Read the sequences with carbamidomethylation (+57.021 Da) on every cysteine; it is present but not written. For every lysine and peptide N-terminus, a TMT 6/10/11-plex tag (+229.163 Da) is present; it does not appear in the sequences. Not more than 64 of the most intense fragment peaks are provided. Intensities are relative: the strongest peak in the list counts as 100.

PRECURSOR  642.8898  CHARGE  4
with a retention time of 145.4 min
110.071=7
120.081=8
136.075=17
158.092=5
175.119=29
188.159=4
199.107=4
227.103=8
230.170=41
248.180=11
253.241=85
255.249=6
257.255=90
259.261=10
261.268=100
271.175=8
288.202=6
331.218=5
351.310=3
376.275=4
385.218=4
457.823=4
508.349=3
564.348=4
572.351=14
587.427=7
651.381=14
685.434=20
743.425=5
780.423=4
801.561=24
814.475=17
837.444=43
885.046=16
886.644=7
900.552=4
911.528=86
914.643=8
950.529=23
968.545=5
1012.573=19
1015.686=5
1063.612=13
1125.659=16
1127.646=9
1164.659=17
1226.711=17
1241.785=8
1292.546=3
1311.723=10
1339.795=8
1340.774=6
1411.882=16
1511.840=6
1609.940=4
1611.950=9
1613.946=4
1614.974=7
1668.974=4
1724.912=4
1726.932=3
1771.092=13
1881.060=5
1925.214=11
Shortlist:
  TKPDKFTLIGESYLIR: confident
Mass error: +0.2 ppm | Explained intensity: 28% | Bond coverage: 13 of 15 | Precursor neutral mass: 2567.530 Da | Residues whose order the peaks leave open: P3-D4, Y13-L14
Peaks accounted for:
mz,ion
120.081,imm. F
136.075,imm. Y
158.092,y1-NH3
175.119,y1
230.170,cleaved tag
271.175,y2-NH3
288.202,y2
331.218,b1
564.348,y4
651.381,y5
780.423,y6
837.444,y7
900.552,b4
950.529,y8
1063.612,y9
1164.659,y10
1311.723,y11
1668.974,y12
1771.092,b10-H2O
1881.060,y14
Probably mixed in: KITLTPEIGLNLR (3+), giving y5 572.351, y6 685.434, b3 801.561, y7 814.475, y8 911.528, b4 914.643, y9 1012.573, b5 1015.686, y10 1125.659, y11 1226.711, b7 1241.785, y12 1339.795, b9 1411.882

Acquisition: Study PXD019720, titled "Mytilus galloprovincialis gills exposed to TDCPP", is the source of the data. Source organism: Mytilus galloprovincialis. Experimental condition: run type: fraction series; material: gills; mixed conditions: control, solvent control (acetone) and TDCPP 10 µg/L at 7 and 28 days; extract: high pH reversed-phase peptide fraction; fraction: fraction 8. The proteins underwent trypsin digestion. Note that the instrument was LTQ Orbitrap Elite.